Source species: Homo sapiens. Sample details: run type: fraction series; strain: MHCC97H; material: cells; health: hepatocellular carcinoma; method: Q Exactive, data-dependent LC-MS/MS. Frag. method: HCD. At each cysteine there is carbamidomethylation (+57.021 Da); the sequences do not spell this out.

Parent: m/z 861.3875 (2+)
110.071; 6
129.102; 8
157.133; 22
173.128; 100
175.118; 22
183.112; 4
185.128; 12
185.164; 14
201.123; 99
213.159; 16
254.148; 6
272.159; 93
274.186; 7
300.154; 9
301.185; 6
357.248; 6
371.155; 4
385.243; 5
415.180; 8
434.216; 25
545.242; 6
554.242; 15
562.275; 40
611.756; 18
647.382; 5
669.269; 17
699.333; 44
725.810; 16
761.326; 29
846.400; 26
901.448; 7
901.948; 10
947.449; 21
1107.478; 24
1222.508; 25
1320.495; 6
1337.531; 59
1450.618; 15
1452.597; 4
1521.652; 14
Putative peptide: SIAIDDCTFHQCVR
Chance of being right: 99%
Calculated monoisotopic mass: 1720.7661 Da; Precursor error: -3.3 ppm; Share of listed intensity explained: 91%; Bonds covered: 12 of 13; Source protein: AP-2 complex subunit mu (AP2M1, Q96CW1); Residues: 240-253; Species: Homo sapiens; Neutral mass: 1720.760 Da
Explained peaks: {"a_2": 173.13, "b_2": 201.12, "b_3": 272.16, "y_10": 1337.53, "y_5": 699.33, "y_4": 562.28, "y_12 2+": 761.33, "y_6": 846.40, "y_3": 434.22, "y_9": 1222.51, "y_8": 1107.48, "int(IA-CO)": 157.13, "y_1": 175.12, "y_7": 947.45, "y_9 2+": 611.76, "y_10 2+": 669.27, "y_11 2+": 725.81, "y_11": 1450.62, "y_8 2+": 554.24, "y_12": 1521.65, "int(IA)": 185.13, "int(AID)": 300.15, "int(AIDD)": 415.18, "y_2": 274.19, "y_4-NH3": 545.24, "immonium H": 110.07, "a_4": 357.25, "b_3-H2O": 254.15, "y_10-NH3": 1320.50, "b_4": 385.24, "b_2-H2O": 183.11}